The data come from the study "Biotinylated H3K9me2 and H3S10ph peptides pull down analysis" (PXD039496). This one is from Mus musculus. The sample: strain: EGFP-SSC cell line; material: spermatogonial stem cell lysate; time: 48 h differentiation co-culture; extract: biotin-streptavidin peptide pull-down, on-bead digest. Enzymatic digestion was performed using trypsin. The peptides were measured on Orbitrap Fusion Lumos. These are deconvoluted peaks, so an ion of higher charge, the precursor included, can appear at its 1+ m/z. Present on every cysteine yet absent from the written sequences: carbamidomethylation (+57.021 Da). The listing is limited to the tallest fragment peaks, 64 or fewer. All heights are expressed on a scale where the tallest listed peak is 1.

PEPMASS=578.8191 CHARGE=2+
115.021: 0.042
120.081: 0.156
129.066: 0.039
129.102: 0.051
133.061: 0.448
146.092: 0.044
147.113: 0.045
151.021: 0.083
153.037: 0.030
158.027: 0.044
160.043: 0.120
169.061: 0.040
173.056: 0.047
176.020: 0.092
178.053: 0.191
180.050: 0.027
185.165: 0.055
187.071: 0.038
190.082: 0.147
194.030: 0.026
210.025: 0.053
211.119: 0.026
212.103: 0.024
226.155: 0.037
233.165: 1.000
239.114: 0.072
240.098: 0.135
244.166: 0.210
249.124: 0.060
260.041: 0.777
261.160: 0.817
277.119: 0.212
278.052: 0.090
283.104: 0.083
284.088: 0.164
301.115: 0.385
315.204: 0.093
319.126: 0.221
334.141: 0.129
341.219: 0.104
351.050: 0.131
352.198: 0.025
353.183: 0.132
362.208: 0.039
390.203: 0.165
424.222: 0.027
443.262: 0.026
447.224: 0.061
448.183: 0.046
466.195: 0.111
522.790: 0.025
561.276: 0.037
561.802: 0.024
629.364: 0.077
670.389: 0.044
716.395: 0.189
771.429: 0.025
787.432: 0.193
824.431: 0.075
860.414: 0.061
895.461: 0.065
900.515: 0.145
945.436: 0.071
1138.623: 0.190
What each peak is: 129.10 is y1-H2O+; 147.11 is y1+; 226.16 is y2-H2O+; 239.11 is b2-H2O+; 240.10 is b2-NH3+; 244.17 is y2+; 315.20 is y3+; 352.20 is b3-H2O+; 353.18 is b3-NH3+; 424.22 is b4-NH3+; 443.26 is y4+; 629.36 is y6+; 716.40 is y7+; 787.43 is y8+; 824.43 is b8-H2O+; 895.46 is b9-H2O+; 900.52 is y9+
Leading candidate: QQLASSVQAPK
Confidence: near certain, 99%
Alternatives: n/a
Modified residues: none; Precursor mass error: -1.0 ppm; Explained intensity: 19%; Cleavages seen: 8 of 10; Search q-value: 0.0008; Source protein: RNA-binding protein 28 (Rbm28, Q8CGC6); Protein positions: 699-709; Precursor neutral mass: 1155.624 Da; Order not fixed by the main ion series: S6-V7